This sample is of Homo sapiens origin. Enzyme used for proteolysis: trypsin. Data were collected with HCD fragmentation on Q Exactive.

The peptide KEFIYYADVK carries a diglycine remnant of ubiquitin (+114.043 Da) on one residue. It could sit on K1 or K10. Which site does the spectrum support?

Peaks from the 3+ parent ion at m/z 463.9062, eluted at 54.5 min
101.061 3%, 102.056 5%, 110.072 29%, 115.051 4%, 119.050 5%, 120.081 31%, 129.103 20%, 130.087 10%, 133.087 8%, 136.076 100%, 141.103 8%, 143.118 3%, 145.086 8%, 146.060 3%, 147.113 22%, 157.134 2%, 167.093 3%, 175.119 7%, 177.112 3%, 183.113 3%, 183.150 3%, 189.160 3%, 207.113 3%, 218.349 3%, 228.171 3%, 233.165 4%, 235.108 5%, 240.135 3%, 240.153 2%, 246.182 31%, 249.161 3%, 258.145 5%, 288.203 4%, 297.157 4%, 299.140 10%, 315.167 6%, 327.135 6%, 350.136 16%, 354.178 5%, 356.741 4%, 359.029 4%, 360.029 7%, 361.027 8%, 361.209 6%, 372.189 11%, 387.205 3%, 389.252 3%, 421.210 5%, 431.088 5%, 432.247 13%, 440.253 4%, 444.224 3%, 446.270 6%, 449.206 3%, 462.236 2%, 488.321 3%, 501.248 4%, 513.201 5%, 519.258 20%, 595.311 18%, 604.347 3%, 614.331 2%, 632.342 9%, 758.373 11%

The assignment to K1 agrees with y1+ at 147.113, y2+ at 246.182 and b3+ at 519.258, while the assignment to K10 does not. Modification site K1, peptide K[GG]EFIYYADVK.

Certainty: almost certain, 99%
Fragment matches: 102.056 immonium E, 120.081 immonium F, 129.103 y1-H2O+, 130.087 y1-NH3+, 136.076 immonium Y, 147.113 y1+, 207.113 internal-YA-CO, 228.171 y2-H2O+, 235.108 internal-YA, 246.182 y2+, 299.140 internal-YY-CO, 327.135 internal-YY, 350.136 internal-YAD, 354.178 b2-H2O+, 361.209 y3+, 372.189 b2+, 432.247 y4+, 449.206 internal-YADV, 501.248 b3-H2O+, 513.201 internal-YYAD, 519.258 b3+, 595.311 y5+, 604.347 a4+, 614.331 b4-H2O+, 632.342 b4+, 758.373 y6+